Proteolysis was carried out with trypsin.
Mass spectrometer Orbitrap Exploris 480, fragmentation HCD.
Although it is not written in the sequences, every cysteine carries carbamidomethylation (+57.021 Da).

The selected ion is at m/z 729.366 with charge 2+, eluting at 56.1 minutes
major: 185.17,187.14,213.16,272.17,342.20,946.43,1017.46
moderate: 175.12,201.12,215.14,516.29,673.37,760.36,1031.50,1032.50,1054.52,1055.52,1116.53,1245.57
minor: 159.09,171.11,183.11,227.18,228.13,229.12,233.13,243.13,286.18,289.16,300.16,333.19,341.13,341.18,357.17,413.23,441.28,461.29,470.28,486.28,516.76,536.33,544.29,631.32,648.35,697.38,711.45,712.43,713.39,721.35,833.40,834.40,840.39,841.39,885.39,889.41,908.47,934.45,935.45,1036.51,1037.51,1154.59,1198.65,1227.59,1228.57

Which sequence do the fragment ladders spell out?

Neutral mass 1456.717 Da (precursor m/z 729.366, 2+).

y series, read from the C-terminus, starting from water plus a proton (19.018):
y1 175.12: +156.10 = R
y2 289.16: +114.04 = N
y4 516.29: +227.13 = a gap that could be A + R, or L/I + N, or Q + V
y5 631.32: +115.03 = D
y6 760.36: +129.04 = E
y7 889.41: +129.05 = E
y8 946.43: +57.02 = G
y9 1017.46: +71.03 = A
y10 1116.53: +99.07 = V
y11 1245.57: +129.04 = E
Gap from the last y ion to MH+: 212.15 = a gap that could be L/I + V

The b ladder begins at 1.007 (a proton) and is read from the N-terminus:
b2 213.16: +212.15 = a gap that could be L/I + V
b3 342.20: +129.04 = E

These singly charged ions give only part of the sequence: <212.15>EVAGEED<227.13>NR.

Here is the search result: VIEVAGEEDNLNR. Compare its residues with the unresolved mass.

The gap of 212.15 is VI, calculated 212.152.
The gap of 227.13 is NL, calculated 227.127.
Total: 1456.716 Da calculated, 1456.717 Da from the precursor.

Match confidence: high, 99%
Identified fragments:
171.11 internal-VA
175.12 y1
185.17 a2
201.12 internal-EV-CO
213.16 b2
228.13 internal-NL
229.12 internal-EV
243.13 internal-IE
289.16 y2
300.16 internal-EVA
342.20 b3
516.29 y4
631.32 y5
760.36 y6
889.41 y7
946.43 y8
1017.46 y9
1116.53 y10
1245.57 y11
Likely co-fragmented peptide: TIAIHSQSSEVPTCPDKWK/3 at m/z 728.70, with b2 215.14, b3 286.18, y2 333.19, y3 461.29, y5 673.37, y6 833.40, y7 934.45, y8 1031.50, b10 1054.52